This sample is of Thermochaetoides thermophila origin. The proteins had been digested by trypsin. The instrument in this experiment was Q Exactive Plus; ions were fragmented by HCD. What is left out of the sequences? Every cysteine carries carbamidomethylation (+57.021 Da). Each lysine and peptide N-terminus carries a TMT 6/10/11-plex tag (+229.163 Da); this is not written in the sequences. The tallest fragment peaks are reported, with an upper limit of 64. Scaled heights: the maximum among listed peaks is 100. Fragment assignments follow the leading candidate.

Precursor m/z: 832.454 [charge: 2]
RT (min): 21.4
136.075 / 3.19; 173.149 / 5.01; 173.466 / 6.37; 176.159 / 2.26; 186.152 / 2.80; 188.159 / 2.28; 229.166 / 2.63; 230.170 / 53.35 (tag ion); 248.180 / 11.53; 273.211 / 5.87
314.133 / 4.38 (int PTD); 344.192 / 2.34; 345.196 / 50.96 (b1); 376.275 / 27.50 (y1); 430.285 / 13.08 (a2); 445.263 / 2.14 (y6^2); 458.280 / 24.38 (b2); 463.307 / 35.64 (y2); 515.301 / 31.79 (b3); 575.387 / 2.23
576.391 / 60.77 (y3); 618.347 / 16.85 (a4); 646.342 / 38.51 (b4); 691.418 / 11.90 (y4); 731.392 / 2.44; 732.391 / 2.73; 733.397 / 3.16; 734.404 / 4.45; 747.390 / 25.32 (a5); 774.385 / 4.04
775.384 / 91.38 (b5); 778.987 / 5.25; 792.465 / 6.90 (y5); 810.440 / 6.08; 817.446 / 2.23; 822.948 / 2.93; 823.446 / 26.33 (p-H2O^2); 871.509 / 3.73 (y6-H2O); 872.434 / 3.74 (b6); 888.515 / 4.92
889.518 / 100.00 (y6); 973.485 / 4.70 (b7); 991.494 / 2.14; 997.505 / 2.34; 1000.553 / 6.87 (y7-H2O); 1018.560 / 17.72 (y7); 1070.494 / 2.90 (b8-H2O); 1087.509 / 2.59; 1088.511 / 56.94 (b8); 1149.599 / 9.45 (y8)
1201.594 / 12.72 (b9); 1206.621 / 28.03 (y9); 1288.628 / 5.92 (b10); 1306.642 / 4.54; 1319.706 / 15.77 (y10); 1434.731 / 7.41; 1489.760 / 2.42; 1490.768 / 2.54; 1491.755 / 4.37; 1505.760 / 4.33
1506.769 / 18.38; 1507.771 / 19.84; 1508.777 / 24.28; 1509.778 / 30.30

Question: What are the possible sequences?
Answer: DLGMEPTDISK (secure, 99%)

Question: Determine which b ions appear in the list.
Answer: b1, b2, b3, b4, b5, b6, b7, b8, b9 and b10.